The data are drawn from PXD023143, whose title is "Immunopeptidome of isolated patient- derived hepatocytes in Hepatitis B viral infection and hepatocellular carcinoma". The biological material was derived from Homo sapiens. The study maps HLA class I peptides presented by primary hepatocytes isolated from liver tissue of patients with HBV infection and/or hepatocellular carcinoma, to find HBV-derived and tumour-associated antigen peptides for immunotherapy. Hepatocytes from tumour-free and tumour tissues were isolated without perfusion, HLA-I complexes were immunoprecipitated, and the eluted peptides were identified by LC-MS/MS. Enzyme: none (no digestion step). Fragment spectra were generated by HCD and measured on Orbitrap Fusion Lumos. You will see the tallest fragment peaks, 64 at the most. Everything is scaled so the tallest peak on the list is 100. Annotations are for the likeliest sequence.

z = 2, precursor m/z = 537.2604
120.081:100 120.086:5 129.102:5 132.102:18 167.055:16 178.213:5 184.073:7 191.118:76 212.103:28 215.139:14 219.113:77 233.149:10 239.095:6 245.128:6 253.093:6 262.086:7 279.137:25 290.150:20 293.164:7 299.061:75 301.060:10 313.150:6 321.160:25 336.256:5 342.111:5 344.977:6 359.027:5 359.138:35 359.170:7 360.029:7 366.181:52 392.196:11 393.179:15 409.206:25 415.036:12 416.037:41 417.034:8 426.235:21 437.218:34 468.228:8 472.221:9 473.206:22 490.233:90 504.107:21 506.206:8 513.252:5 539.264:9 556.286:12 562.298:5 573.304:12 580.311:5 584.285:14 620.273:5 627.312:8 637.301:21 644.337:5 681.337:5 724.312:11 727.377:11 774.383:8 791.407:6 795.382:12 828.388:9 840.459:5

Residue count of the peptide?
The peptide is 9 residues long.

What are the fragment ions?
y1 +L: 132.10
y2 +M(+15.99): 279.14
y3 +N: 393.18
y4 +P: 490.23
y5 +F: 637.30
b2 +FA: 219.11
b3 +F: 366.18
b4 +A: 437.22
b5 +F: 584.29
b6 +P: 681.34
b7 +N: 795.38
y2-CH4SO: 215.14
y4-CH4SO: 426.24
y4-H2O: 472.22
y4-NH3: 473.21
y5-CH4SO: 573.30
y5-NH3: 620.27
y6-CH4SO: 644.34
y7-CH4SO: 791.41
a2: 191.12
internal PN: 212.10
internal FP: 245.13
internal NM(+15.99): 262.09
internal AFA: 290.15
internal PNM(+15.99): 359.14
internal FPN: 359.17
internal FPNM(+15.99): 506.21
Imm-F: 120.08

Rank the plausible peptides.
FAFAFPNM(+15.99)L
Estimated probability: 0.99

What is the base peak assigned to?
Ion Imm-F is the peak at m/z 120.081: the immonium ion of phenylalanine.

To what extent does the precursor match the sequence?
Theoretical m/z = 537.2599, thus error = +1.0 ppm.

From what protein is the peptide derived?
Na(+)/citrate cotransporter (SLC13A5, Q86YT5), residues 254 to 262.

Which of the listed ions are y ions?
y1, y2, y3, y4 and y5.